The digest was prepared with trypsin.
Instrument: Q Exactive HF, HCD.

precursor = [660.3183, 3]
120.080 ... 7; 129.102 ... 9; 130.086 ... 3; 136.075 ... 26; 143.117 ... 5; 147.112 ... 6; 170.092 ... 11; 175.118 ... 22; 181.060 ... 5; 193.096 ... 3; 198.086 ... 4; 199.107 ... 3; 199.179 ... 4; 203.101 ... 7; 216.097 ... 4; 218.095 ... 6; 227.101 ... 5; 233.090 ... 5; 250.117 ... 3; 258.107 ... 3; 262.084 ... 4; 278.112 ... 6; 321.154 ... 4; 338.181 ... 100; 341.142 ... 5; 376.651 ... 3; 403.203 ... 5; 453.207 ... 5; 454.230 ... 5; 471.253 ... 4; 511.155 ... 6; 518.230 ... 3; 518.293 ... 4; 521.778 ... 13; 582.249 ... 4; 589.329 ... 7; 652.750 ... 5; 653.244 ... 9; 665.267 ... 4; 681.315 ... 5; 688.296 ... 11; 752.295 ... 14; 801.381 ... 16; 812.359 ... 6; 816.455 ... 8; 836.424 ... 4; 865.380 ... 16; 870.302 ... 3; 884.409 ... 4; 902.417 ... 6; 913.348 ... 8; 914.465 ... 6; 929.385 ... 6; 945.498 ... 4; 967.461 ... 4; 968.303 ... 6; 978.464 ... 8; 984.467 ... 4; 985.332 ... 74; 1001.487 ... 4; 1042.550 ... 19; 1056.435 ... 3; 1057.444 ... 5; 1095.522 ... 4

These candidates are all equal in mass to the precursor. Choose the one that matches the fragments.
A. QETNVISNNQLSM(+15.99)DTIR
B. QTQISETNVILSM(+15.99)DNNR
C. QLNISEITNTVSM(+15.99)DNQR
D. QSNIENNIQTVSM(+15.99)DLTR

B, peptide QTQISETNVILSM(+15.99)DNNR. b and y ions matched to peaks: 2 for A, 11 for B, 2 for C and 2 for D.

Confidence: firm
Fragment assignments:
y1: 175.118
y7: 865.380
y7-CH4SO: 801.381
y6: 752.295
y6-CH4SO: 688.296
y8: 978.464
b8: 902.417
y8-CH4SO: 914.465
b3-NH3: 341.142
y3: 403.203
b4-NH3: 454.230
b8-H2O: 884.409
b9-NH3: 984.467
b4: 471.253
b9: 1001.487
y5: 665.267
y6++: 376.651
y4: 518.230